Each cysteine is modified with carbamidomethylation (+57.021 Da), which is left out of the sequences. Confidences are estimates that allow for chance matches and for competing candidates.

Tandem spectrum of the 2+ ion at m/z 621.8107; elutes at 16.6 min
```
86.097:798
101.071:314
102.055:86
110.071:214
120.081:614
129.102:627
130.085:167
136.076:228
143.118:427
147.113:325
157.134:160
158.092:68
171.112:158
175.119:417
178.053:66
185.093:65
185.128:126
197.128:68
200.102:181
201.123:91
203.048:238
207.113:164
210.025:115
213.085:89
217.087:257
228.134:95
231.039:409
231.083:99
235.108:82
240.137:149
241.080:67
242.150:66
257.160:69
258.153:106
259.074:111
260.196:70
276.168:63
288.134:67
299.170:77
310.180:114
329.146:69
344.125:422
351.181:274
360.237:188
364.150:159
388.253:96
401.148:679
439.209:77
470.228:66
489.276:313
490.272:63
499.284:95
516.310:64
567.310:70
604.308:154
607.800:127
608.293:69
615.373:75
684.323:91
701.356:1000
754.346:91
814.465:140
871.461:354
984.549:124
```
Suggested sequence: M(+15.99)E(-18.01)IGLPDEKGR
Assignment confidence: good
Mods: oxidation on M1 and dehydration on E2 | Calculated mass: 1241.6074 Da | Matched intensity: 33% | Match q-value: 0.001 | Protein: Vesicle-fusing ATPase (Nsf, P46460) | Position in protein: 393-403 | Organism: Mus musculus | Residues the ladder does not order: M1-E2, G4-L5, K9-G10
Peak assignments:
175.119 y1
360.237 y3
489.276 y4
604.308 y5
701.356 y6
351.181 y6(2+)
871.461 y8
984.549 y9
259.074 b2
754.346 b7
158.092 y1-NH3
684.323 y6-NH3
231.083 a2
86.097 L/I immonium
102.055 E immonium

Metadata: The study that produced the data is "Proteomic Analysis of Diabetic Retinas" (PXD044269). Organism(s): Mus musculus. Digestion was done with trypsin. The measurements used LTQ Orbitrap Velos as the mass spectrometer and HCD for fragmentation.